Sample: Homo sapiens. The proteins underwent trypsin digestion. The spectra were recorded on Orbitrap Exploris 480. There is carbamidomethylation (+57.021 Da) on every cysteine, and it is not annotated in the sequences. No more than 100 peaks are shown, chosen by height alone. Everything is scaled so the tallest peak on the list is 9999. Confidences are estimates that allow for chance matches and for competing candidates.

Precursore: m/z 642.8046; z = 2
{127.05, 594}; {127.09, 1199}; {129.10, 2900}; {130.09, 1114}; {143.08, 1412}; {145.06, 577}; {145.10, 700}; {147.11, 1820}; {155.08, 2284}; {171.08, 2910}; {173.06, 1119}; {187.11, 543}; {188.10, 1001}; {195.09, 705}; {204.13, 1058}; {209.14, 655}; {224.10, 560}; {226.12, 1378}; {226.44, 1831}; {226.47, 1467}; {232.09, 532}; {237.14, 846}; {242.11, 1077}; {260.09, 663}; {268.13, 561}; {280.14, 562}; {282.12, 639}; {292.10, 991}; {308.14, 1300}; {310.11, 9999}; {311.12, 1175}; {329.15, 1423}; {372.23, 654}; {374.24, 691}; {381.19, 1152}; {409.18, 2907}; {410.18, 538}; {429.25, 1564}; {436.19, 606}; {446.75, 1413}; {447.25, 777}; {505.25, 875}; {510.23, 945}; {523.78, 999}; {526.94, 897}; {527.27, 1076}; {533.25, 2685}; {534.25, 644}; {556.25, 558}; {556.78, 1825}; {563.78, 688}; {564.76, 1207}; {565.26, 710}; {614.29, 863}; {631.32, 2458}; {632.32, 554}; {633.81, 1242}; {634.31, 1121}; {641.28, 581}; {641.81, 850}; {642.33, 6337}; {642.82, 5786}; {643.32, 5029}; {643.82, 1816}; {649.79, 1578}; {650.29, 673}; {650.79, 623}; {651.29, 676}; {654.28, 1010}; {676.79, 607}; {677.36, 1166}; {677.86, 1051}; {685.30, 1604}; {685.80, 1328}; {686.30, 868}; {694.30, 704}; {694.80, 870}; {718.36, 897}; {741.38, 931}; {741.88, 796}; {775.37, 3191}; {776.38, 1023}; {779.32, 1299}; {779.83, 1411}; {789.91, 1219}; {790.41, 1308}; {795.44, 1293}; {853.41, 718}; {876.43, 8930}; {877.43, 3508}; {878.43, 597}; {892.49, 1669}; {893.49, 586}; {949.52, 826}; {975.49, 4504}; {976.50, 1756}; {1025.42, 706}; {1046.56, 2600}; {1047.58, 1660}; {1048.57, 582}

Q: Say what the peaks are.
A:
129.10: y1-H2O
130.09: y1-NH3
145.06: a2
147.11: y1
173.06: b2
224.10: GSP-H2O internal
242.11: GSP internal
282.12: a3
292.10: b3-H2O
310.11: b3
311.12: b3 isotope
374.24: y4
381.19: a4
409.18: b4
410.18: b4 isotope
510.23: b5
556.78: y11 2+
614.29: y6-NH3
631.32: y6
632.32: y6 isotope
654.28: b7
718.36: y7
775.37: y8
776.38: y8 isotope
876.43: y9
877.43: y9 isotope
878.43: y9 2nd isotope
975.49: y10
976.50: y10 isotope
1025.42: b11

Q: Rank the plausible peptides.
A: DGHVTGSPCGGIK
ID confidence: high
Other possibilities: none found